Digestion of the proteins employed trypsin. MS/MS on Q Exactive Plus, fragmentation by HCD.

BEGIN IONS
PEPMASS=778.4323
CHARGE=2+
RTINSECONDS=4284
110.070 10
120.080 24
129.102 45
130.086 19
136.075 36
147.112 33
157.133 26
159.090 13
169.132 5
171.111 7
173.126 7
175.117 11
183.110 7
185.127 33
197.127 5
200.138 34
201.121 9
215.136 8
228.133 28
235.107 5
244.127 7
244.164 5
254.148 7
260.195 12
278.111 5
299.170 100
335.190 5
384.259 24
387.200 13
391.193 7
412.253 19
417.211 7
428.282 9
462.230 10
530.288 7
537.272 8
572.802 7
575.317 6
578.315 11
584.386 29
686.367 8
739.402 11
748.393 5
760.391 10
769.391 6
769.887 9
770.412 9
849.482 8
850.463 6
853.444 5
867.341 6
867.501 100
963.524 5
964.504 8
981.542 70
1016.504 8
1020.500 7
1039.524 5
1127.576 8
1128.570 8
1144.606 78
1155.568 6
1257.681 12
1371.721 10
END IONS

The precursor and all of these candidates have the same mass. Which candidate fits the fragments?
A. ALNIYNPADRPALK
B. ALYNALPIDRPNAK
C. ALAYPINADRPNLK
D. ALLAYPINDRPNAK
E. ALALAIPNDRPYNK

A, which is ALNIYNPADRPALK. Match counts for b and y ions: 16 for A, 5 for B, 5 for C, 4 for D and 4 for E.

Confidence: almost certain
Fragment ions: [(299.170, "b(3)"), (867.501, "y(8)"), (1144.606, "y(10)"), (981.542, "y(9)"), (129.102, "y(1)-H2O"), (136.075, "imm(Y)"), (200.138, "int LN-CO"), (185.127, "b(2)"), (147.112, "y(1)"), (584.386, "y(5)"), (228.133, "int LN"), (157.133, "a(2)"), (384.259, "a(4)"), (412.253, "b(4)"), (130.086, "y(1)-NH3"), (260.195, "y(2)"), (1257.681, "y(11)"), (1371.721, "y(12)"), (428.282, "y(4)"), (964.504, "y(9)-NH3"), (537.272, "int PADRP"), (849.482, "y(8)-H2O"), (686.367, "y(12)^2+"), (1128.570, "b(10)"), (1127.576, "y(10)-NH3"), (391.193, "int NIY"), (572.802, "y(10)^2+"), (575.317, "b(5)"), (769.391, "b(7)-NH3"), (850.463, "y(8)-NH3"), (278.111, "int YN"), (963.524, "y(9)-H2O")]